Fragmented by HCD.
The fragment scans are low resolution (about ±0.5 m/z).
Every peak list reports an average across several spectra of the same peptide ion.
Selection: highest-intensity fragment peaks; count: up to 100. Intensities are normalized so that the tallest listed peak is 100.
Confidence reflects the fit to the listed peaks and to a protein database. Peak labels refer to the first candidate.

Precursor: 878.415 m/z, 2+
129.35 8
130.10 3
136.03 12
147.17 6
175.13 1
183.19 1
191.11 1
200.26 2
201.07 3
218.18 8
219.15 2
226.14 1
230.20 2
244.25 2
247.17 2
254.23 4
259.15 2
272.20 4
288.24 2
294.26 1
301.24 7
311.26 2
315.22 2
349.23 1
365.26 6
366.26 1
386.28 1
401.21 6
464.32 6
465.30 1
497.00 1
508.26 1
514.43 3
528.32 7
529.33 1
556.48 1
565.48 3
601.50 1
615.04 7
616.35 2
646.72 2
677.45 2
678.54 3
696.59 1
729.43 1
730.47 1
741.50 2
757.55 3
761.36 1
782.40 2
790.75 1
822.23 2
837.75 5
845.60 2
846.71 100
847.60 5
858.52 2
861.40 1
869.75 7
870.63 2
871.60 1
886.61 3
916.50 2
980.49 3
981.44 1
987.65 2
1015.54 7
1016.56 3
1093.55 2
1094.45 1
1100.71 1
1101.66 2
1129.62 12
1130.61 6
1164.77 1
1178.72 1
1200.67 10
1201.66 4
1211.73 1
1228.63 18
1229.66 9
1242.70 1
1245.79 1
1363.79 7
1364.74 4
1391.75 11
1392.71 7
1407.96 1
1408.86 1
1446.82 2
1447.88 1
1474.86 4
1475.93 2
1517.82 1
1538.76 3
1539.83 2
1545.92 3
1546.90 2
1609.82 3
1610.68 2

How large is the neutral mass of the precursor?
1754.815 Da, which is the difference m/z − 1.00728 multiplied by 2.

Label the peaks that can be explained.
y1 147.17
y2 218.18
y3 365.26
y4 528.32
y11^2 678.54
b2 201.07
b3 272.20
b4 401.21
b5 514.43
b7 757.55
b8 886.61
b9 1015.54
b10 1129.62
b11 1228.63
b12 1391.75
b14 1609.82
y1-H2O 129.35
b3-H2O 254.23
a3 244.25
a8 858.52
a11 1200.67
a12 1363.79
Imm-Y 136.03
y3 13C 366.26
y4 13C 529.33
b9 13C 1016.56
b10 13C 1130.61
b11 13C 1229.66
b12 13C 1392.71
b14 13C 1610.68

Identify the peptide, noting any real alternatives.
{"[+42.0106]-ASAELSREENVYM[+15.9949]AK": "almost certain"}

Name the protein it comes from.
14-3-3-like protein GF14-12 (GRF2, Q01526), residues 2 to 16 (not unique: other genes encoding it, 1).

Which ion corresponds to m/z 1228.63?
The ion b11 accounts for m/z 1228.63: the first 11 residues (ASAELSREENV), charge 1+.

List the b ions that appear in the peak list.
b2, b3, b4, b5, b7, b8, b9, b10, b11, b12 and b14.

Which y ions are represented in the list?
y1, y2, y3, y4 and y11.